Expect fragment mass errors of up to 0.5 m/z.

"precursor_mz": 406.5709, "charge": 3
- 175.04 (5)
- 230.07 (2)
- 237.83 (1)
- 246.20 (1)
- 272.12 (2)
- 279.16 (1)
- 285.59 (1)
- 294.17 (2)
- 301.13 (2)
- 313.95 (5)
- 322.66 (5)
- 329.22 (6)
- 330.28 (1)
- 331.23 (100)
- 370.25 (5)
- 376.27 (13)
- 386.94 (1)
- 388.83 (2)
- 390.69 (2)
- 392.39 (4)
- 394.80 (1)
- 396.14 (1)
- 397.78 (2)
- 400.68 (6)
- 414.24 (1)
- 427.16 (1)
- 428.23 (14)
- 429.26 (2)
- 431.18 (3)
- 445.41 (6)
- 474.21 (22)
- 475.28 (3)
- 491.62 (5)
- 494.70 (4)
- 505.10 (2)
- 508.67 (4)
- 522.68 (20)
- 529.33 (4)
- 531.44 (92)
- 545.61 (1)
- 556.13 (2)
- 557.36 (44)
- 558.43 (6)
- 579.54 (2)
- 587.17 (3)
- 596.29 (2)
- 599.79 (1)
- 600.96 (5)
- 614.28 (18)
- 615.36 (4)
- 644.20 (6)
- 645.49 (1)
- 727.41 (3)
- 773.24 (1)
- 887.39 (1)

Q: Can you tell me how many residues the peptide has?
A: 8 amino acid residues.

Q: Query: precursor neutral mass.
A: First m/z − 1.00728, then × 3: 1216.691 Da.

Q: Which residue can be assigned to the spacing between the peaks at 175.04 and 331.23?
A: The gap comes to 156.19. The residue that fits is arginine (R), residue mass 156.10.

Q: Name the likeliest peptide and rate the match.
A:
#1 (tmt)-VVEGLC(cam)RR	firm, 99%

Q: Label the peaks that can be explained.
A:
175.04	y1
329.22	b1
331.23	y2
428.23	b2
429.26	b2 isotope
445.41	y7^2+
474.21	y3-17
475.28	y3-17 isotope
522.68	b7^2+
529.33	a3
557.36	b3
558.43	b3 isotope
596.29	b4-18
614.28	b4
615.36	b4 isotope
727.41	b5

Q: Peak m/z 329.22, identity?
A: The ion b1 gives the peak at m/z 329.22; it corresponds to the first residue (V), charge 1+.